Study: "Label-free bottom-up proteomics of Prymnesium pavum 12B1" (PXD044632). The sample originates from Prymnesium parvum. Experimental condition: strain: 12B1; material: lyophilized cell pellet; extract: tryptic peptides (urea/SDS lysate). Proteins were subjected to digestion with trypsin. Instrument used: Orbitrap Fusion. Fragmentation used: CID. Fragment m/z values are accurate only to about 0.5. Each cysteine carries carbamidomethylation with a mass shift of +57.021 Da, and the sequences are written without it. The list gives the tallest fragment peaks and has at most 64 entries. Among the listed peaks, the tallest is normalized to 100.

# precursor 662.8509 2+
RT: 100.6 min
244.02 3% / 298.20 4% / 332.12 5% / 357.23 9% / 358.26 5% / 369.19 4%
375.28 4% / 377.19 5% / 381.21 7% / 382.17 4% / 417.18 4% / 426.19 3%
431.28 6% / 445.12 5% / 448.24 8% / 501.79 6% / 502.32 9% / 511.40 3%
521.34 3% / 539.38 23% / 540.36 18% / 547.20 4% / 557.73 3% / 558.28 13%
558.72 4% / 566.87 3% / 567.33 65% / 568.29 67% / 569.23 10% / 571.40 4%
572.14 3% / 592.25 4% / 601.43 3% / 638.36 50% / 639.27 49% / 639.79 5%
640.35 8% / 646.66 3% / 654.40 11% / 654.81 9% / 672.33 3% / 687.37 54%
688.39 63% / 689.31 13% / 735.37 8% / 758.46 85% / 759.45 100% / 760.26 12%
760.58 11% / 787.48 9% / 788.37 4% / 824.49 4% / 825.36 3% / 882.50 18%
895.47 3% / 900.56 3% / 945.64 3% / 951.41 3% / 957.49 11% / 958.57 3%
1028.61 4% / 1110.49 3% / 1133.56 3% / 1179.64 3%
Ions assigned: y3 at 375.28; y6 at 687.37; y7 at 758.46; y10++ at 558.28; b4 at 381.21; b5 at 567.33; b6 at 638.36; b7 at 735.37; y3-H2O at 357.23; b11-NH3 at 1133.56; a5 at 539.38; precursor-NH3++ at 654.81
Ranked matches:
- [Gln->pyro-Glu]-QVLGWAPNTTVR (98%)
Elemental formula: C60H93N17O17
Theoretical neutral mass: 1323.6935 Da
Mass error: -4.7 ppm
Share of listed intensity explained: 38%
Backbone bonds with an ion: 6 of 11
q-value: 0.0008
Taxon: Prymnesium parvum
Precursor neutral mass: 1323.687 Da